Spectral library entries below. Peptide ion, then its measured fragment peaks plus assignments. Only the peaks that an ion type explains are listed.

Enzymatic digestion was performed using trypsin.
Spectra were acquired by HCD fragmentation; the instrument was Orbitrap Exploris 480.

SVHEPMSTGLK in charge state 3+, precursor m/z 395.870
505.298 [100] (y_5)
110.071 [94] (imm. H)
129.102 [91] (y_1-H2O)
147.113 [81] (y_1)
159.113 [48] (y_3^2)
104.053 [46] (imm. M)
550.260 [41] (b_5)
169.097 [40] (b_2-H2O)
317.218 [31] (y_3)
260.197 [30] (y_2)
130.086 [27] (y_1-NH3)
453.204 [26] (b_4)
418.266 [26] (y_4)
201.123 [24] (y_4-NH3^2)
Conf.: 99%